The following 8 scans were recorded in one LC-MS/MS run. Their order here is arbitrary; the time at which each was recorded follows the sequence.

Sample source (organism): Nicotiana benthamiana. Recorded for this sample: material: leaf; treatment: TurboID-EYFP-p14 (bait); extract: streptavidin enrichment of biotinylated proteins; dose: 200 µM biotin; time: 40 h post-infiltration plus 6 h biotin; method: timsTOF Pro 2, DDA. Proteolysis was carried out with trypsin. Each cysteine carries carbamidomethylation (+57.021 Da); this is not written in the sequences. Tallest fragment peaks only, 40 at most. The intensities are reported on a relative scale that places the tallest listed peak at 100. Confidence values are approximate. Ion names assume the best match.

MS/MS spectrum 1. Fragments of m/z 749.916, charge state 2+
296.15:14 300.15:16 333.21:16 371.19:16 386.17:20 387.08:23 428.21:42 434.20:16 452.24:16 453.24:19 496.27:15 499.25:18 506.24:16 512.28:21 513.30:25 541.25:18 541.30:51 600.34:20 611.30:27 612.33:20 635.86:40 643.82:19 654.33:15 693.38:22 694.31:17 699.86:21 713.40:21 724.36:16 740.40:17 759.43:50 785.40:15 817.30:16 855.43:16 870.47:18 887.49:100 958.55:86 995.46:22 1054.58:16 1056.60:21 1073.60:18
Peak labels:
y7+	759.43
y8+ +Q	887.49
y9+ +A	958.55
y11++ +QL	600.34
y12++ +A	635.86
y13++ +D	693.38
b4+	428.21
b5+ +L	541.30
b6+ +A	612.33
b7+ +Q	740.40
y8-NH3+	870.47
y10-NH3+	1054.58
Top hit: IDAQLAQSQQVVAK, very high
RT: 14.9 min

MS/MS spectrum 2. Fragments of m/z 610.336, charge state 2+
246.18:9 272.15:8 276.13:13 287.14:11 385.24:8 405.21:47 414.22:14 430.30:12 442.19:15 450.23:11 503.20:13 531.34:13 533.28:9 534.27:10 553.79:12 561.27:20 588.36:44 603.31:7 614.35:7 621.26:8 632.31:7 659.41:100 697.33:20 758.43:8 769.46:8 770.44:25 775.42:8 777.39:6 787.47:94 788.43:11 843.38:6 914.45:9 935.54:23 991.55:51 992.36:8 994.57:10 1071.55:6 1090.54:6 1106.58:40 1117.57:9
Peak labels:
y2+ +VK	246.18
y4+ +IA	430.30
y6+ +TG	588.36
y7+ +A	659.41
y8+ +Q	787.47
y10+ +GF	991.55
y11+ +D	1106.58
y11++	553.79
b5+	561.27
b6+ +A	632.31
y8-H2O+	769.46
y8-NH3+	770.44
y8-H2O++	385.24
Top hit: IDGFQATGIAVK, very high
RT: 24.7 min

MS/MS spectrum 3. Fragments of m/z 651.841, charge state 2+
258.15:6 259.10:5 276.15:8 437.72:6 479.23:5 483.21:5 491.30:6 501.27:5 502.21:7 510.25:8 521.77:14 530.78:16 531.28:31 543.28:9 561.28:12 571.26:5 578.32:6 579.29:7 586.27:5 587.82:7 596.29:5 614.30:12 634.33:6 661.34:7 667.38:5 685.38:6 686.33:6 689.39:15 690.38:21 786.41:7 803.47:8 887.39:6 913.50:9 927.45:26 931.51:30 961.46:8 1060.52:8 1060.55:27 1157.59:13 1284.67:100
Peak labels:
y2+ +EK	276.15
y5+ +ADV	561.28
y6+ +K	689.39
y8+ +EL	931.51
y9+ +E	1060.55
y9++	530.78
b5+	614.30
y2-H2O+	258.15
y5-H2O+	543.28
y8-H2O+	913.50
y9-H2O++	521.77
y10-H2O++	578.32
b4-H2O+	483.21
b5-H2O+	596.29
Top hit: EIEELKADVEK, very high
RT: 12.9 min

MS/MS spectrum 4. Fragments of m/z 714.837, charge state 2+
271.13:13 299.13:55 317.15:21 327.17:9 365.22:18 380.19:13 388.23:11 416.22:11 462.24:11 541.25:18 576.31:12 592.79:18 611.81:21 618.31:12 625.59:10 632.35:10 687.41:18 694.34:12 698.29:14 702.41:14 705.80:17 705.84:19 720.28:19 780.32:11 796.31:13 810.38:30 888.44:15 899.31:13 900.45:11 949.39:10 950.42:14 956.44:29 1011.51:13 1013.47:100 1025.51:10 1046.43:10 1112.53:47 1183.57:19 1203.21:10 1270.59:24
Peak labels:
y3+ +FAK	365.22
y6+ +DDV	694.34
y8+ +FD	956.44
y9+ +G	1013.47
y10+ +V	1112.53
y11+ +A	1183.57
y12+ +S	1270.59
b4+	317.15
b5+ +V	416.22
b4-H2O+	299.13
b11-H2O+	1046.43
precursor-H2O++	705.84
Top hit: SASAVGFDDDVFAK, very high
RT: 28.0 min

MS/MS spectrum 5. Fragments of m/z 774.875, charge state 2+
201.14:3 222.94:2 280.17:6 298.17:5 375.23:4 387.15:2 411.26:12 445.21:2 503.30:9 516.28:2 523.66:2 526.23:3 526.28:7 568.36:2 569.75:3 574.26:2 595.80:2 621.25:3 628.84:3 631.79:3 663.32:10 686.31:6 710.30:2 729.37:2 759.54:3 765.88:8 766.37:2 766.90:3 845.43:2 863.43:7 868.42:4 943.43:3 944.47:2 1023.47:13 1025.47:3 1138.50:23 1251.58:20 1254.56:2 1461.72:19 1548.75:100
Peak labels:
y3+ +TVR	375.23
y5+ +GA	503.30
y6+ +C	663.32
y8+ +SL	863.43
y9+ +C	1023.47
y10+ +D	1138.50
y10++	569.75
y11+ +L	1251.58
y13+ +PL	1461.72
b3+ +SPL	298.17
b4+ +L	411.26
b5+ +D	526.28
b6+ +C	686.31
y8-H2O+	845.43
b3-H2O+	280.17
b8-H2O+	868.42
precursor-H2O++	765.88
precursor-NH3++	766.37
precursor+	1548.75
Top hit: SPLLDCSLCGATVR, very high
RT: 26.1 min

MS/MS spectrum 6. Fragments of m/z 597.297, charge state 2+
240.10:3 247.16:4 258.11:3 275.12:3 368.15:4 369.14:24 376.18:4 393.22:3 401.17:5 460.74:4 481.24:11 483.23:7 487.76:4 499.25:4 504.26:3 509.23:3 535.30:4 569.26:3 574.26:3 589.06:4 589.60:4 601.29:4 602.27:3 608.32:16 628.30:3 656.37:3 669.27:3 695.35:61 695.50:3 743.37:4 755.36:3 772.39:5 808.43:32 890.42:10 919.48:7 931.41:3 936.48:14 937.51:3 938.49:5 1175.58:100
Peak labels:
y3+ +FAR	393.22
y5+ +SQ	608.32
y6+ +S	695.35
y7+ +L	808.43
y8+ +Q	936.48
b2+ +QE	258.11
b4+ +QL	499.25
y4-NH3+	504.26
y8-NH3+	919.48
b2-H2O+	240.10
b3-H2O+	368.15
b3-NH3+	369.14
b4-H2O+	481.24
b5-NH3+	569.26
b8-NH3+	931.41
Top hit: QEQLSSQFAR, very high
RT: 12.9 min

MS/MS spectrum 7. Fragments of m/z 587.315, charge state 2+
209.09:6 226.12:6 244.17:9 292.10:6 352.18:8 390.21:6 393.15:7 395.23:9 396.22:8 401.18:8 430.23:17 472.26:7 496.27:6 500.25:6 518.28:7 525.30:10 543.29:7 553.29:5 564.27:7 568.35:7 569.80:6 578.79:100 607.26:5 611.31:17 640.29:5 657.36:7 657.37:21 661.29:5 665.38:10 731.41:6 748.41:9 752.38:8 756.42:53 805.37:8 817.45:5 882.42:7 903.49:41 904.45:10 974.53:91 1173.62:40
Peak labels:
y2+ +PK	244.17
y4+ +GE	430.23
y6+ +NL	657.36
y7+ +V	756.42
y8+ +F	903.49
y9+ +A	974.53
y5-H2O+	525.30
y10-NH3++	543.29
b4-NH3+	401.18
b5-NH3+	500.25
precursor+	1173.62
Top hit: AQAFVNLGEPK, very high
RT: 21.3 min

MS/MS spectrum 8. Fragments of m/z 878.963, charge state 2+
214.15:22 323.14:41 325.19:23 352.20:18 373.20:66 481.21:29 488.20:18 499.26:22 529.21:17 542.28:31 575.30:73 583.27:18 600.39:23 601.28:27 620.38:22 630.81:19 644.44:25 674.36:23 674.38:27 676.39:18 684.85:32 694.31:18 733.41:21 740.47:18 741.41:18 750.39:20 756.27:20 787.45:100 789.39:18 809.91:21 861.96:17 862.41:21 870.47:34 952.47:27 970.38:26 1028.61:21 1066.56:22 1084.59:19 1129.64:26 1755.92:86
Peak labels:
y3+ +PEK	373.20
y5+ +TT	575.30
y6+ +V	674.36
y7+ +I	787.45
y9+ +QI	1028.61
y10+ +T	1129.64
b4+	499.26
b3-H2O+	352.20
b8-H2O+	952.47
b9-NH3+	1066.56
precursor-NH3++	870.47
int EETQ	488.20
Top hit: QQIEETQIIVTTPEK, very high
RT: 22.6 min